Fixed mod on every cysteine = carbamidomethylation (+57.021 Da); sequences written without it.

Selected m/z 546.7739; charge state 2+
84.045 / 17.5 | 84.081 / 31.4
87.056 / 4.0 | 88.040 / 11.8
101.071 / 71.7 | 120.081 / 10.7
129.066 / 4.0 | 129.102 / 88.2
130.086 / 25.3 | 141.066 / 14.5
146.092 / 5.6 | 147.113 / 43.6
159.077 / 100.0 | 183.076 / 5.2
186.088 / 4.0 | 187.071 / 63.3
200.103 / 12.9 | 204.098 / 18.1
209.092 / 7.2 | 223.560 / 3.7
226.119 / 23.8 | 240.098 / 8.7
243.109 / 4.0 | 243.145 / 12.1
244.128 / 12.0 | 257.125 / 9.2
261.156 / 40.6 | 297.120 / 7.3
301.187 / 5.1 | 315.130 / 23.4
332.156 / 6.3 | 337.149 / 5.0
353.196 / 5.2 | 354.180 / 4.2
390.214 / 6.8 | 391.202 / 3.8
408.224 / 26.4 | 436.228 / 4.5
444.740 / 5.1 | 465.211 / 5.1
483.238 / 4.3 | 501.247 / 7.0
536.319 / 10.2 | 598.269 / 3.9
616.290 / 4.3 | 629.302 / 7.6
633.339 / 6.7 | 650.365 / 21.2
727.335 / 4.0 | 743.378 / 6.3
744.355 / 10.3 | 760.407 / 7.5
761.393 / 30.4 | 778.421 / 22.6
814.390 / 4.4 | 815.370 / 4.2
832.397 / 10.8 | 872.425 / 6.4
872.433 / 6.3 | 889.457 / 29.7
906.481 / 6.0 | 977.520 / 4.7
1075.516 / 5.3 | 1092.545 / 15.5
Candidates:
1. DAQQNKFNK, secure
Mods: none
Chemical formula: C46H73N15O16
Monoisotopic mass: 1091.5360 Da
Precursor error: -2.5 ppm
Share of listed intensity explained: 80%
Cleavages seen: 8 of 8
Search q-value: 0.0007
Measured neutral mass: 1091.533 Da
Order taken from the database: none
Assigned peaks: 147.11 [y1+]; 261.16 [y2+]; 408.22 [y3+]; 536.32 [y4+]; 650.37 [y5+]; 778.42 [y6+]; 906.48 [y7+]; 977.52 [y8+]; 187.07 [b2+]; 315.13 [b3+]; 832.40 [b7+]; 129.10 [y1-H2O+]; 130.09 [y1-NH3+]; 243.15 [y2-H2O+]; 244.13 [y2-NH3+]; 390.21 [y3-H2O+]; 391.20 [y3-NH3+]; 633.34 [y5-NH3+]; 761.39 [y6-NH3+]; 889.46 [y7-NH3+]; 297.12 [b3-H2O+]; 814.39 [b7-H2O+]; 815.37 [b7-NH3+]; 465.21 [b8-NH3++]; 88.04 [a1+]; 159.08 [a2+]; 1092.55 [prec+]; 200.10 [int. AQ]; 243.11 [int. QN]; 257.13 [int. QQ]; 84.05 [Q-NH3 immonium]; 84.08 [K-NH3 immonium]; 87.06 [N immonium]; 101.07 [Q immonium]; 120.08 [F immonium]

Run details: organism=Saccharomyces cerevisiae. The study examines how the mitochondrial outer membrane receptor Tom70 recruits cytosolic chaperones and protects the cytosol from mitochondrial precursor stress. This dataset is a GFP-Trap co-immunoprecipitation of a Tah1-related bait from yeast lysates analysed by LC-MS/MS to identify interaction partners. The sample: material: cell lysate; extract: GFP-Trap immunoprecipitate. Peptides were generated by digestion with trypsin. Instrument of acquisition: Q Exactive HF. The peak lists were processed by MaxQuant, which moves fragments of known charge to their 1+ m/z.